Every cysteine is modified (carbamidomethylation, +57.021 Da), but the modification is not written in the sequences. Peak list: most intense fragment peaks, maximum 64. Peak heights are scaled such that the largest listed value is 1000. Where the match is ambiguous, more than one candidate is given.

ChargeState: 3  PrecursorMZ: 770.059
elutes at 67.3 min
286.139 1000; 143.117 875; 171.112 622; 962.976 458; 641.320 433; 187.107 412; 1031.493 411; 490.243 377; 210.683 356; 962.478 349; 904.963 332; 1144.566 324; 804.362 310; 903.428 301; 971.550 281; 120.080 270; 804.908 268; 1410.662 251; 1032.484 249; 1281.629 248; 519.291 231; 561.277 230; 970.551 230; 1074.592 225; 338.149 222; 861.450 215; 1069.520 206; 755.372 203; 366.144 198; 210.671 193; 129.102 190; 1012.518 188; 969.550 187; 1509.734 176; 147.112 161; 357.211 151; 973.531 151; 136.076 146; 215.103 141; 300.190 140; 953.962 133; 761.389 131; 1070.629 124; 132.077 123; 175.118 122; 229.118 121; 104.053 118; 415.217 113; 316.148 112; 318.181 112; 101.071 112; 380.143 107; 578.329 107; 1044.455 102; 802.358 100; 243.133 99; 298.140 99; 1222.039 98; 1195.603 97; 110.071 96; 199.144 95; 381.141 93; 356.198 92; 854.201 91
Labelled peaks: 175.118: y1 +R, 490.243: y4 +PSM, 561.277: y5 +A, 804.362: y7 +NE, 903.428: y8 +V, 1031.493: y9 +Q, 1144.566: y10 +I, 1281.629: y11 +H, 641.320: y11^2+, 1410.662: y12 +E, 1509.734: y13 +V, 755.372: y13^2+, 804.908: y14^2+ +V, 861.450: y15^2+ +L, 904.963: y16^2+ +S, 962.478: y17^2+ +D, 1069.520: y19^2+ +DV, 171.112: b2 +GL, 286.139: b3 +D, 953.962: y17-NH3^2+, 143.117: a2, 187.107: internal DV-CO, 199.144: internal VV, 215.103: internal DV, 229.118: internal LD, 298.140: internal EAP, 300.190: internal SLV, 316.148: internal DSL, 415.217: internal VDSL, 101.071: imm. Q, 104.053: imm. M, 110.071: imm. H, 962.976: y17^2+ isotope
Best hit: GLDVDSLVVEHIQVNEAPSMR
Match confidence: secure, 99%
Formula: C98H162N28O34S
Share of listed intensity explained: 65%
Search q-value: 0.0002
Residues the ladder does not order: G1-L2, N15-E16, P18-M20

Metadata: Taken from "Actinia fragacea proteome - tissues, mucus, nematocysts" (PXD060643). The biological material was derived from Actinia fragacea. Recorded for this sample: material: nematocysts; extract: SDT buffer protein extract, trypsin digest. For digestion, trypsin was used. What were the spectra measured on? Q Exactive HF.